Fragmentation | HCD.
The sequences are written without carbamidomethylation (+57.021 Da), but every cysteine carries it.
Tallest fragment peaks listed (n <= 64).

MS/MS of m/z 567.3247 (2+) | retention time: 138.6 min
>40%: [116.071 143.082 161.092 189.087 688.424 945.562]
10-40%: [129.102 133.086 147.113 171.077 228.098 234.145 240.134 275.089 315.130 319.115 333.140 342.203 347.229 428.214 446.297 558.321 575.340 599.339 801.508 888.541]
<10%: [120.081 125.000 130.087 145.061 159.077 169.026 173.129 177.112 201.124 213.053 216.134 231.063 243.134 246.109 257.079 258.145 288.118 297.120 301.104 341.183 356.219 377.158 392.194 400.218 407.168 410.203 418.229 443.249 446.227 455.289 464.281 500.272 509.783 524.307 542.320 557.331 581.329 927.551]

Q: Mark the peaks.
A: y1 +K = 147.113 | y2 +S = 234.145 | y3 +L = 347.229 | y4 +V = 446.297 | y5 +E = 575.340 | y6 +I = 688.424 | y7 +I = 801.508 | y8 +S = 888.541 | y9 +G = 945.562 | b2 +ST = 189.087 | b3 +G = 246.109 | b4 +S = 333.140 | b5 +I = 446.227 | y1-H2O = 129.102 | y1-NH3 = 130.087 | y2-H2O = 216.134 | y5-H2O = 557.331 | y9-H2O = 927.551 | y9-H2O 2+ = 464.281 | b2-H2O = 171.077 | b3-H2O = 228.098 | b4-H2O = 315.130 | b5-H2O = 428.214 | a2 = 161.092 | a5 = 418.229 | precursor-H2O 2+ = 558.321 | int(GS) = 145.061 | int(TG) = 159.077 | int(SI-CO) = 173.129 | int(SI) = 201.124 | int(GSI-H2O) = 240.134 | int(IE) = 243.134 | int(GSI) = 258.145 | int(IEV) = 342.203 | int(IIE) = 356.219 | int(SIIE) = 443.249 | int(IIEV) = 455.289

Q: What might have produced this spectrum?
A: STGSIIEVLSK
Estimated probability: 0.99
Also possible: none found